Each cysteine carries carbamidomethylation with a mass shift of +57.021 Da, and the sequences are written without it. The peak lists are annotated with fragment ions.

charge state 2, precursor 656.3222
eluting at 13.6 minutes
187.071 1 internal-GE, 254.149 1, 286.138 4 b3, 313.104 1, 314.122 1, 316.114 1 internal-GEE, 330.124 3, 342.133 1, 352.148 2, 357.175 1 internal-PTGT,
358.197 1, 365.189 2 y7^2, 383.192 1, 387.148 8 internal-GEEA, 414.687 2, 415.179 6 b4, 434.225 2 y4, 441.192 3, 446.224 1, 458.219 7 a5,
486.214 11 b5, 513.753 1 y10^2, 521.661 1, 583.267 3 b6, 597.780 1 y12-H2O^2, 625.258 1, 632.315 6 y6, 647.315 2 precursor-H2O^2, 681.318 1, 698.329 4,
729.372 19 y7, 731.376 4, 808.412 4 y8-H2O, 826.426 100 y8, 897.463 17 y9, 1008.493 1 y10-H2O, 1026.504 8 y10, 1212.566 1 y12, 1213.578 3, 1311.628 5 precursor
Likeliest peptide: VGEEAPPPTGTEK - high
Theoretical neutral mass: 1310.6354 Da
Intensity explained: 87%
Backbone bonds with an ion: 7 of 12
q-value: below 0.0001
Protein: Next to BRCA1 gene 1 protein (NBR1, A6QQS9)
Taxon: Bos taurus
Residues whose order the peaks leave open: G2-E3, P8-T9, G10-K13

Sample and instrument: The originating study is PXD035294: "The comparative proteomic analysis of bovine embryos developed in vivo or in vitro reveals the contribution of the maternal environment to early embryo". Species sampled: Bos taurus. The study compares the proteome of bovine embryos developed in vivo (recovered from superovulated, inseminated donors) with embryos produced in vitro, to assess the maternal contribution to early development. Pools of 4 grade-1 embryos at five stages (4-6 cell, 8-12 cell, morula, compact morula, blastocyst) were analysed by label-free quantitative nanoLC-MS/MS, with 3-4 pools per origin and stage. Experimental condition: material: pool of 4 embryos; time: 4-6 cell stage. The protein sample was treated with trypsin for digestion. The spectra were recorded on timsTOF.